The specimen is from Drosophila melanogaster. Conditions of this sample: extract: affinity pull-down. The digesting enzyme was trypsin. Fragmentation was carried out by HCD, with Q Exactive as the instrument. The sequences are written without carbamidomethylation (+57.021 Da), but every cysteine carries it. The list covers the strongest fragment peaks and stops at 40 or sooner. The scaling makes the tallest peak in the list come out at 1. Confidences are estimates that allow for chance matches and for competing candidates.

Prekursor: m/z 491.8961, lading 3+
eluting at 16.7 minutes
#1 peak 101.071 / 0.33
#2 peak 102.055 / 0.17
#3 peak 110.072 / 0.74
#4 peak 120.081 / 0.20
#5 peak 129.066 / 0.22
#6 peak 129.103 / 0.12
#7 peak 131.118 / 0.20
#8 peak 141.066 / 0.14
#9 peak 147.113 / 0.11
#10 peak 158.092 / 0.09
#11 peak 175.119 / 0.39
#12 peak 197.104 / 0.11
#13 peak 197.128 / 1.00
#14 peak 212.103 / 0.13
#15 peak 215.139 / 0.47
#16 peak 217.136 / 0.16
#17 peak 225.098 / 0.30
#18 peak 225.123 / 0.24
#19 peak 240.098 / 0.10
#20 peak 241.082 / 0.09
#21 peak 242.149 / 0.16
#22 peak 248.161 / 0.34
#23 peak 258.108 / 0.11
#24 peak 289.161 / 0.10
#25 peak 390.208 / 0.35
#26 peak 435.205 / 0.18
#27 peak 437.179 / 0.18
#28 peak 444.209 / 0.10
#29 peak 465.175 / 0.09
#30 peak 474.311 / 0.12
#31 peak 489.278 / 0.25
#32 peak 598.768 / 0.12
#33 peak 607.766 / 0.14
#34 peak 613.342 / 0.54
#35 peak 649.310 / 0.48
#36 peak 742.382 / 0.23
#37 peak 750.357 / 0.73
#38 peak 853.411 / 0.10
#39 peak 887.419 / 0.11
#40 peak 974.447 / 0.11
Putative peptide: ELQESHTCVTNR [98%]
Mods: only the fixed ones; Monoisotopic mass: 1472.6678 Da; Precursor mass error: -0.9 ppm; Share of listed intensity explained: 58%; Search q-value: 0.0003; Residues the ladder does not order: E1-E4
Fragment ions: immonium Q (101.071) | a1 (102.055) | immonium H (110.072) | y1-NH3 (158.092) | y1 (175.119) | int(SH-CO) (197.104) | a2 (215.139) | int(SH) (225.098) | b2-H2O (225.123) | int(QE-H2O) (240.098) | int(LQ) (242.149) | int(QE) (258.108) | y2 (289.161) | y3 (390.208) | y7-H2O++ (435.205) | y7++ (444.209) | y4 (489.278) | y10-NH3++ (607.766) | y5 (649.310) | y6 (750.357) | y7 (887.419) | y8 (974.447)